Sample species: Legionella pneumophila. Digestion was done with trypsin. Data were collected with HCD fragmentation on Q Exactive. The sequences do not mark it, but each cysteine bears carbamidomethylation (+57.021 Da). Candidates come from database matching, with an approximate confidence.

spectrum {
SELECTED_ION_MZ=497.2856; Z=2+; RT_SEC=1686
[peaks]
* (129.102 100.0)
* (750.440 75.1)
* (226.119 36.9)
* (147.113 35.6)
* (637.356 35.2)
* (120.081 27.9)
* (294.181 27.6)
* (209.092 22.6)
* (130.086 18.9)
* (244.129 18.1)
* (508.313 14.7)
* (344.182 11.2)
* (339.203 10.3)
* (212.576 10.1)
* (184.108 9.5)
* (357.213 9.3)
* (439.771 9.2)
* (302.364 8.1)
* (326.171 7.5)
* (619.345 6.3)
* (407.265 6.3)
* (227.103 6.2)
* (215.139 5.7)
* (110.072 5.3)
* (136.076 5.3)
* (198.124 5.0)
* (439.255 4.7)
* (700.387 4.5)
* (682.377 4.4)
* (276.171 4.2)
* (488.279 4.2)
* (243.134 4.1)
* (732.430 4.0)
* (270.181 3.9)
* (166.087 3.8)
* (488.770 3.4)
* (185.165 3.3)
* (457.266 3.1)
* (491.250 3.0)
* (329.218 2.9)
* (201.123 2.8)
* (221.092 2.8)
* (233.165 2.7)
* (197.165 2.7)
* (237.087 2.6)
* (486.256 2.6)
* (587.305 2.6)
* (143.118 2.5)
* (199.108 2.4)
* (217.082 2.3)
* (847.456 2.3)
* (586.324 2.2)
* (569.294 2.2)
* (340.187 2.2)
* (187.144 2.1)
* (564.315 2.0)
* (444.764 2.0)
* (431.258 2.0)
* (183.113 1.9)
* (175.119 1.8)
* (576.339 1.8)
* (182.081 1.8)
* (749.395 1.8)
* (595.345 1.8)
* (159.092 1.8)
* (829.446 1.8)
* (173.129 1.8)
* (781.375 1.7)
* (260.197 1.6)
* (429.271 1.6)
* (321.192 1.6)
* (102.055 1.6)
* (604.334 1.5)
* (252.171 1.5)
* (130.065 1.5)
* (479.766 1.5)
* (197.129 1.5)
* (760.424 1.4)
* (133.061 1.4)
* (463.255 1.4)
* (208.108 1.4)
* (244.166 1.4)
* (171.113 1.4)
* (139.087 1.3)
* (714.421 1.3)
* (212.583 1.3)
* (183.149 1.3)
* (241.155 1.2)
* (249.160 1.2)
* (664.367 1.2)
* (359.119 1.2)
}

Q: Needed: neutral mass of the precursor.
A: Neutral mass = 2 × (m/z − 1.00728) = 992.557 Da.

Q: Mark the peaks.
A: y1 = 147.113; y2 = 294.181; y3 = 407.265; y4 = 508.313; y5 = 637.356; y6 = 750.440; y7++ = 439.771; b2 = 244.129; b3 = 357.213; b4 = 486.256; b5 = 587.305; b6 = 700.387; b7 = 847.456; y1-H2O = 129.102; y1-NH3 = 130.086; y2-H2O = 276.171; y5-H2O = 619.345; y6-H2O = 732.430; y7-NH3++ = 431.258; b2-H2O = 226.119; b2-NH3 = 227.103; b3-H2O = 339.203; b3-NH3 = 340.187; b5-H2O = 569.294; b6-H2O = 682.377; b7-H2O = 829.446; a3 = 329.218; precursor-H2O++ = 488.279; precursor-NH3++ = 488.770; internal-TL-CO = 187.144; internal-TL-H2O = 197.129; internal-TL = 215.139; internal-LE = 243.134; internal-LET-H2O = 326.171; internal-LET = 344.182; internal-LETL = 457.266; internal-ETLF = 491.250; imm. E = 102.055; imm. F = 120.081

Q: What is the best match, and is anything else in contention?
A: DKLETLFK
Confidence: firm